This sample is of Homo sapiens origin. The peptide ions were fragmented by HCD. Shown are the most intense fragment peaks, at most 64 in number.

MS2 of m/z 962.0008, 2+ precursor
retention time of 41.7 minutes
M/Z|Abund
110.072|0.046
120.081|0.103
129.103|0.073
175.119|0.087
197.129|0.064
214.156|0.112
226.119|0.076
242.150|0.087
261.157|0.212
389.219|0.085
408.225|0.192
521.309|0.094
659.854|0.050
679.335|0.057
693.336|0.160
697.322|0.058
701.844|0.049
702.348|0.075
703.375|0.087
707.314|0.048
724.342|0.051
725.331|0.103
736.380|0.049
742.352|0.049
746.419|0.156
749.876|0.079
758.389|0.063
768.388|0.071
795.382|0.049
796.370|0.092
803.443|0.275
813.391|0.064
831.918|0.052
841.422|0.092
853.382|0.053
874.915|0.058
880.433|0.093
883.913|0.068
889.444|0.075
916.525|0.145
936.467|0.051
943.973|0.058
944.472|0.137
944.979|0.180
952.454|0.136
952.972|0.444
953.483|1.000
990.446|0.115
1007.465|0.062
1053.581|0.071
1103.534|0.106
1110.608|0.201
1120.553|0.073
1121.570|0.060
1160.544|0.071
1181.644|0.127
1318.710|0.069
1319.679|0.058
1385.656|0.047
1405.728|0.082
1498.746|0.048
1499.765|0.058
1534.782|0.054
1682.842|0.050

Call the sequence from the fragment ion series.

At charge 2+, a precursor m/z of 962.0008 gives a neutral mass of 1921.987 Da.

Stepping through the y ions from the C-terminus, beginning from water plus a proton (19.018):
y2 261.157: +242.139 = a gap that could be E + L/I, or K + N
y3 408.225: +147.068 = F
y4 521.309: +113.084 = L/I
y6 746.419: +225.110 = a gap that could be P + Q
y7 803.443: +57.024 = G
y8 916.525: +113.082 = L/I
y9 1053.581: +137.056 = H
y10 1110.608: +57.027 = G
y11 1181.644: +71.036 = A
y12 1318.710: +137.066 = H
y13 1405.728: +87.018 = S
y14 1534.782: +129.054 = E
Beyond the last y ion, up to the whole peptide (MH+): 388.21 = a gap of unknown composition

b series, N-terminal residue first, counted from a proton (1.007):
b2 242.150: +241.143 = a gap that could be L/I + Q
b3 389.219: +147.069 = F
b? 742.352: +353.133 = a gap of unknown composition
b? 813.391: +71.039 = A
b? 1007.465: +194.074 = a gap that could be G + H
b? 1120.553: +113.088 = L/I

These steps get as far as [241.143]FESHAGHLG[225.110]LF[242.139], leaving the gaps open. L stands for leucine or isoleucine, which have the same mass.

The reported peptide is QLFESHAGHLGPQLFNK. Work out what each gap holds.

- QL: calculated 241.143, observed 241.143
- PQ: calculated 225.111, observed 225.110
- NK: calculated 242.138, observed 242.139
Total: 1921.980 Da calculated, 1921.987 Da from the precursor.

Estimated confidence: 99%
Identified fragments:
- 110.072: H immonium
- 120.081: F immonium
- 129.103: y1-H2O
- 214.156: a2
- 226.119: int. PQ
- 242.150: b2
- 261.157: y2
- 389.219: b3
- 408.225: y3
- 521.309: y4
- 659.854: y12++
- 693.336: b13-NH3++
- 701.844: b13++
- 702.348: b13++ iso1
- 703.375: y13++
- 724.342: b6-H2O
- 725.331: b6-NH3
- 742.352: b6
- 746.419: y6
- 749.876: b14-NH3++
- 758.389: b14++
- 795.382: b7-H2O
- 796.370: b7-NH3
- 803.443: y7
- 813.391: b7
- 831.918: b15++
- 841.422: y15++
- 853.382: b8-NH3
- 880.433: b16-NH3++
- 916.525: y8
- 953.483: p-NH3++
- 990.446: b9-NH3
- 1007.465: b9
- 1053.581: y9
- 1103.534: b10-NH3
- 1110.608: y10
- 1120.553: b10
- 1160.544: b11-NH3
- 1181.644: y11
- 1318.710: y12
- 1385.656: b13-NH3
- 1405.728: y13
- 1498.746: b14-NH3
- 1534.782: y14